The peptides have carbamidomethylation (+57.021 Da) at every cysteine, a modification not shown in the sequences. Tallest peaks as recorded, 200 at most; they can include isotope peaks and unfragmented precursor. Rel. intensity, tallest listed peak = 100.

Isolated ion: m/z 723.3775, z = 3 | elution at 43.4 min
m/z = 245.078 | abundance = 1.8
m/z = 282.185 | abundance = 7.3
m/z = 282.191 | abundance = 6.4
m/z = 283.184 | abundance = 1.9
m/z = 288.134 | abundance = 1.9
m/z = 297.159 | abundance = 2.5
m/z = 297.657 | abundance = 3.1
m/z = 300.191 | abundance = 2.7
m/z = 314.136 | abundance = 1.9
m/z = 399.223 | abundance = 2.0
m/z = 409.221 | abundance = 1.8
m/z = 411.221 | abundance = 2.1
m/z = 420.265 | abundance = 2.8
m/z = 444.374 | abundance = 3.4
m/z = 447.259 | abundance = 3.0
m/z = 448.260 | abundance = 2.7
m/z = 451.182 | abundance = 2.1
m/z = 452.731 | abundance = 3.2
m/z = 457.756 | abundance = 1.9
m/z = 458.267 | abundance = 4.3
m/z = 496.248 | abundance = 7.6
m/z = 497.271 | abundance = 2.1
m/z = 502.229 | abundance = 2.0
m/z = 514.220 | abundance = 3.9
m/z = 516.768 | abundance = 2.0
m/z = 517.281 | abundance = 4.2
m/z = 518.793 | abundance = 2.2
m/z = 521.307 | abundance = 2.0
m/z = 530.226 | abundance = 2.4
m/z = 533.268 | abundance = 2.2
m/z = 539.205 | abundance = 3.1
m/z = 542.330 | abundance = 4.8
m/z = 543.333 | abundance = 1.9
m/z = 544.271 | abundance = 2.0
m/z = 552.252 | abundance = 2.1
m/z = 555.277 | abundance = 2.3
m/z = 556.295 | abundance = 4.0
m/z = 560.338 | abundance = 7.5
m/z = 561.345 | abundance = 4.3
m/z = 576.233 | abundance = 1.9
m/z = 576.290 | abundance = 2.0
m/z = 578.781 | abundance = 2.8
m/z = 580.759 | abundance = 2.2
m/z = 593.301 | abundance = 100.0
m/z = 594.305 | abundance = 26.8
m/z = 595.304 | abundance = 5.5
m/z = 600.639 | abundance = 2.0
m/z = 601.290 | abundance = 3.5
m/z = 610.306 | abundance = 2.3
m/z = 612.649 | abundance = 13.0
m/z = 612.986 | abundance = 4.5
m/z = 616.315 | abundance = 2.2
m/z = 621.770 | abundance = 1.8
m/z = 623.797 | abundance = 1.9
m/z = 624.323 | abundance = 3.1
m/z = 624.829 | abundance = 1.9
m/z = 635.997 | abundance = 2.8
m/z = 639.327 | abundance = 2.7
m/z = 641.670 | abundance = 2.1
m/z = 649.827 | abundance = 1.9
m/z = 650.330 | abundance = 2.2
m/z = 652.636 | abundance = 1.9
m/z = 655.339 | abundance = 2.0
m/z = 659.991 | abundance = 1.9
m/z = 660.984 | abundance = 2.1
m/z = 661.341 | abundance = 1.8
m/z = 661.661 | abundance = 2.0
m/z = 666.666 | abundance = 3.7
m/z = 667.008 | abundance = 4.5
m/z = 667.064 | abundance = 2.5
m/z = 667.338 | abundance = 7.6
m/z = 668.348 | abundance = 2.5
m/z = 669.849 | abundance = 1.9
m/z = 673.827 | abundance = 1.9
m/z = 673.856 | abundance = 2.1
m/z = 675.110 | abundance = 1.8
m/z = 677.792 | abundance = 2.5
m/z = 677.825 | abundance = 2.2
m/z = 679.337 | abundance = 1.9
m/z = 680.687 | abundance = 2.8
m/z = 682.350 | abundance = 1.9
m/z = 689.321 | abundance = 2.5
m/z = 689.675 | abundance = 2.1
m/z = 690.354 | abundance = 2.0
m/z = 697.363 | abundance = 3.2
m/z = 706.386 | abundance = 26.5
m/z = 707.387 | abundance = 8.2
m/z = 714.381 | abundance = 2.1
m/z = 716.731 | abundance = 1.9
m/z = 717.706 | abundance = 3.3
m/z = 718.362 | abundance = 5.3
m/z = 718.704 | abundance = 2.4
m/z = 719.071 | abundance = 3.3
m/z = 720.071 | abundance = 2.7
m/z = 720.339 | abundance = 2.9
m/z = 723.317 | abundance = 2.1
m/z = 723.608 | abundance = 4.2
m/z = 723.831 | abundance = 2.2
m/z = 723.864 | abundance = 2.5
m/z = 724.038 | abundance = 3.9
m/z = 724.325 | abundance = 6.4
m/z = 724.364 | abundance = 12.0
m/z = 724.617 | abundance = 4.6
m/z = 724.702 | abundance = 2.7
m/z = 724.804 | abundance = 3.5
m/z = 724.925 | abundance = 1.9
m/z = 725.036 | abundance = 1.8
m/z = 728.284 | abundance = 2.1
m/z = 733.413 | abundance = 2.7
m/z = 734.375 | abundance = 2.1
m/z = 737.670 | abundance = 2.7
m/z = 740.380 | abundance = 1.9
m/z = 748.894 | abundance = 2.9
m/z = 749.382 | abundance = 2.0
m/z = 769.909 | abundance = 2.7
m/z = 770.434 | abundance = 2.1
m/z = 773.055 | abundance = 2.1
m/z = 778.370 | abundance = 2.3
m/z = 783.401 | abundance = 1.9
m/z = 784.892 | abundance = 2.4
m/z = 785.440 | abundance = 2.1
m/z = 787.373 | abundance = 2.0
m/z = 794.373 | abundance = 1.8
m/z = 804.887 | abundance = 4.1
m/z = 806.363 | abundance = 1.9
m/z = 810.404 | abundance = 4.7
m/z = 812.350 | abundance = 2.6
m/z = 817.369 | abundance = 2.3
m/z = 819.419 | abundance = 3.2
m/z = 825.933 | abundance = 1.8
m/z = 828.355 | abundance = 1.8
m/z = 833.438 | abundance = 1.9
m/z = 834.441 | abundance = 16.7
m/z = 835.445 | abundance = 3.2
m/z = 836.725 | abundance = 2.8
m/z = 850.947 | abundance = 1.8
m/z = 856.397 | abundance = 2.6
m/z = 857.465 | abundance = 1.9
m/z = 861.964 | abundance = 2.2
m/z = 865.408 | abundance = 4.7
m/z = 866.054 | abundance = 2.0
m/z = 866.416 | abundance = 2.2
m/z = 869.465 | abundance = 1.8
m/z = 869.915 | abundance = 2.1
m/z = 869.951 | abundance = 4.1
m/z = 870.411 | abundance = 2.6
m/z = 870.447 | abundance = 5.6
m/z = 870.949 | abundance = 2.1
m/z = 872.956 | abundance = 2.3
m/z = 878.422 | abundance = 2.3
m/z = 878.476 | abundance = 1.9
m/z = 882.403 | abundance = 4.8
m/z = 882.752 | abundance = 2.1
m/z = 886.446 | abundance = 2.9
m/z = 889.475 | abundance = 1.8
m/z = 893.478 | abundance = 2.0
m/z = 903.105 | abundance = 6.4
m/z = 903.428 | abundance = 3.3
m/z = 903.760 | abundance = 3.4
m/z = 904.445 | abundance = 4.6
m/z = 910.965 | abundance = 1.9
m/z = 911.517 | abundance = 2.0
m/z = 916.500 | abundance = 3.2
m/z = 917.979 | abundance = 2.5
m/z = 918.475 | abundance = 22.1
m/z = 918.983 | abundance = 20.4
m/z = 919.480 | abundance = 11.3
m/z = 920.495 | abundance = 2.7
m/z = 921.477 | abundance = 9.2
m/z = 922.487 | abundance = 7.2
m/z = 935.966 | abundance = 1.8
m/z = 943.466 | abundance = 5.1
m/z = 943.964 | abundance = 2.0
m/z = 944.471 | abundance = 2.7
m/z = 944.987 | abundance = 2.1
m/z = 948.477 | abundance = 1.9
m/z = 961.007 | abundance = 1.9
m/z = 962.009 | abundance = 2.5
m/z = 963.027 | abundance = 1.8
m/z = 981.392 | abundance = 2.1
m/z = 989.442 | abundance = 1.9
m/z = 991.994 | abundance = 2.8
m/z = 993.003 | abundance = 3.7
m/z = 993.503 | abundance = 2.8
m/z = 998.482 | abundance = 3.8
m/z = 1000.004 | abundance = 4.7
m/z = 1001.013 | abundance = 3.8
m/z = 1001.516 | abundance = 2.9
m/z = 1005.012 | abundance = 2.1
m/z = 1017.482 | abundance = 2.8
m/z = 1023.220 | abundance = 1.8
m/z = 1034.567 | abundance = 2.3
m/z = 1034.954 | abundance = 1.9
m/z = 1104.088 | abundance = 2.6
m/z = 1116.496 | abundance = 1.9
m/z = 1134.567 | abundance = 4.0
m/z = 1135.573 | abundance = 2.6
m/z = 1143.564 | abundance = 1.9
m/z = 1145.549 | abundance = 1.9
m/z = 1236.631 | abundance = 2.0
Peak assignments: 409.221 is y3; 496.248 is y4; 593.301 is y5; 297.159 is y5^2; 706.386 is y6; 834.441 is y7; 921.477 is y8; 1034.567 is y9; 1236.631 is y11; 804.887 is y15^2; 690.354 is y19^3; 300.191 is b3; 447.259 is b4; 560.338 is b5; 819.419 is b8; 1134.567 is b11; 904.445 is y8-NH3; 452.731 is y8-NH3^2; 610.306 is y11-NH3^2; 282.185 is b3-H2O; 542.330 is b5-H2O; 714.381 is b7-H2O; 717.706 is precursor-NH3^3; 543.333 is b5-H2O isotope; 561.345 is b5 isotope; 594.305 is y5 isotope; 595.304 is y5 2nd isotope; 707.387 is y6 isotope; 835.445 is y7 isotope; 922.487 is y8 isotope; 1135.573 is b11 isotope
Candidate sequences:
#1 VTVFIDGSLSDLSQLPSSFR - 0.99
Monoisotopic mass: 2167.1161 Da
Precursor mass error: -2.5 ppm
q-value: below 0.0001

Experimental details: The sample is from Flavobacterium sp. F52. Recorded for this sample: strain: DSM2064 (UW101); material: whole cells; medium: minimal A medium with xyloglucan. The digest was prepared with trypsin. Instrument | Orbitrap Fusion.